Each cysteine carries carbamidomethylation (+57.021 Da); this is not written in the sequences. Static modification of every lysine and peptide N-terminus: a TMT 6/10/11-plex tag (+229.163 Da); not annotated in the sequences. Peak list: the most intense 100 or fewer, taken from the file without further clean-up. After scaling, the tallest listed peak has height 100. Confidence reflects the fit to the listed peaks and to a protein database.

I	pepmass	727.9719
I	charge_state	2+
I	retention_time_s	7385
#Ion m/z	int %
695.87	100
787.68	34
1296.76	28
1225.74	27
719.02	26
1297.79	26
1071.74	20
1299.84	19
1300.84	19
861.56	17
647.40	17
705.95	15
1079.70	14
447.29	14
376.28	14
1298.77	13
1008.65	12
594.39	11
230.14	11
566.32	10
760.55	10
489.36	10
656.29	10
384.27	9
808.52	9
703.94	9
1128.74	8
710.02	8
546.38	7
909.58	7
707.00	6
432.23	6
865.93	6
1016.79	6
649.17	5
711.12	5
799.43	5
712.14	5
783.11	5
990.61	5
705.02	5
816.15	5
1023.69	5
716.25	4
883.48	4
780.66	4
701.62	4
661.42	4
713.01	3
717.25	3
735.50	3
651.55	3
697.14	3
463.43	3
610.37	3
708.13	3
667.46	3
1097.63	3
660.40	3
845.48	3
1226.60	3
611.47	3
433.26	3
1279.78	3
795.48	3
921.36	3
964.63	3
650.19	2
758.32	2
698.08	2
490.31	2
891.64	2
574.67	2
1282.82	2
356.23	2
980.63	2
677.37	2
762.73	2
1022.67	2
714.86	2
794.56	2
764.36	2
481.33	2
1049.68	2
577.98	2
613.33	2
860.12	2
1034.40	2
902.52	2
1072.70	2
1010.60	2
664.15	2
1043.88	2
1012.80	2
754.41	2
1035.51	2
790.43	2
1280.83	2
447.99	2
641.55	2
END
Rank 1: PGPITLTVAK
Confidence: almost certain
Molecular formula: C62[13C]8H121N13[15N]2O17
Explained intensity: 31%
Bonds covered: 9 of 9
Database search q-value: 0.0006
Protein match: Segment polarity protein dishevelled homolog DVL-3 (DVL3, Q92997)
Observed mass: 1453.929 Da
Annotated peaks: 356.23 = a2+, 376.28 = y1+, 384.27 = b2+, 447.29 = y2+, 463.43 = b3-H2O+, 481.33 = b3+, 546.38 = y3+, 566.32 = a4+, 594.39 = b4+, 647.40 = y4+, 667.46 = a5+, 677.37 = b5-H2O+, 719.02 = p-H2O++, 760.55 = y5+, 808.52 = b6+, 861.56 = y6+, 891.64 = b7-H2O+, 909.58 = b7+, 980.63 = a8+, 990.61 = b8-H2O+, 1008.65 = b8+, 1071.74 = y8+, 1072.70 = y8+ iso1, 1079.70 = b9+, 1128.74 = y9+

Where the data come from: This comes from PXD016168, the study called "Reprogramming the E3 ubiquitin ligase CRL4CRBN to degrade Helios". Material from Homo sapiens was analysed. Conditions of this sample: run type: fraction series; strain: Jurkat; material: cells; health: T-cell acute lymphoblastic leukemia cell line; time: 4 hours; tmt channels: vehicle (DMSO) x3, ALV1 1 µM, ALV2 1 µM; fraction: 7. Peptides were produced with trypsin as the protease. Instrument used: Orbitrap Fusion Lumos. Fragmentation used: CID. The fragment scans are low resolution (about ±0.5 m/z).